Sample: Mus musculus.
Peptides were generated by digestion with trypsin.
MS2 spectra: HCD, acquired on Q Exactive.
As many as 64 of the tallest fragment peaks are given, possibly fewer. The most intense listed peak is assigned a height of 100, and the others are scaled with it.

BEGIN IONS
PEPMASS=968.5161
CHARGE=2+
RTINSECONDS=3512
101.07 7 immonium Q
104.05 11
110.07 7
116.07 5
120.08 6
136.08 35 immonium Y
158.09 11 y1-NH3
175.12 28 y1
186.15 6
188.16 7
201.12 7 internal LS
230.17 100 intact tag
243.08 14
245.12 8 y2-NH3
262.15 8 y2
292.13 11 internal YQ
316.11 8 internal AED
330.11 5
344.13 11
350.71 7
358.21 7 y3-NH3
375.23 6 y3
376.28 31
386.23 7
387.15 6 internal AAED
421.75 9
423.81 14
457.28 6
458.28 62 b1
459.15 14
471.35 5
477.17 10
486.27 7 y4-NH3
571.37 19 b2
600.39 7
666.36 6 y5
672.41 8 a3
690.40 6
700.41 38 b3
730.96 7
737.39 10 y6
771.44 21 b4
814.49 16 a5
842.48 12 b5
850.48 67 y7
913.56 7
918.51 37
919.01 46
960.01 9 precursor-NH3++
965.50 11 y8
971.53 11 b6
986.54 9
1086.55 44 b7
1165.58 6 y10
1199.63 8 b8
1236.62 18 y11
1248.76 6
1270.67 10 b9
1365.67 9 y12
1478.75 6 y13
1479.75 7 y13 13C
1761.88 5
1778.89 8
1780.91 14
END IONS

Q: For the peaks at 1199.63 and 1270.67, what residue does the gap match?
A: The difference is 71.04, which corresponds to alanine (A), residue mass 71.04.

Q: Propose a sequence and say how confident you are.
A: (+229.16)-K(+100.02)LEAAEDIAYQLSR
ID confidence: fairly confident, 90%